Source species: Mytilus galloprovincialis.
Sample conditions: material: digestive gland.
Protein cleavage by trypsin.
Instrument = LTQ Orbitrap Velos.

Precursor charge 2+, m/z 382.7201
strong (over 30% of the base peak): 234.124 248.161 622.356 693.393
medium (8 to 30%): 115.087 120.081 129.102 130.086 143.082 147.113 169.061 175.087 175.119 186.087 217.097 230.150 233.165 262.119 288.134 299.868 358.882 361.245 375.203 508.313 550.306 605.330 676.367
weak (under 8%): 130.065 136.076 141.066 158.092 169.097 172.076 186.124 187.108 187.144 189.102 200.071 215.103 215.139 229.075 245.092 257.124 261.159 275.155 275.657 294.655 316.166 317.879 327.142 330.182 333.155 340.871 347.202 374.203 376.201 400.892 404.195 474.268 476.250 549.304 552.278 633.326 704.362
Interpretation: AANFLTK (very strong, 99%)
Modified residues: none; Theoretical neutral mass: 763.4228 Da; Error: +3.7 ppm; Bonds covered: 6 of 6; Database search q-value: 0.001; Source protein: Phosphatidylinositol-glycan-specific phospholipase D (MGAL_10B075622, A0A8B6CIC7); Residues: 792-798; Stretches of unproven order: none
Annotation:
622.356	y5
693.393	y6
248.161	y2
234.124	int NF-CO
186.087	int AN
143.082	b2
508.313	y4
147.113	y1
120.081	F immonium
361.245	y3
115.087	a2
262.119	int NF
129.102	y1-H2O
605.330	y5-NH3
375.203	int NFL
230.150	y2-H2O
130.086	y1-NH3
233.165	int FL-CO
676.367	y6-NH3
257.124	b3
333.155	int ANF
215.139	int LT
158.092	int AN-CO
476.250	int NFLT
376.201	a4
374.203	precursor-NH3 2+
187.144	int LT-CO
261.159	int FL
347.202	y6 2+
404.195	b4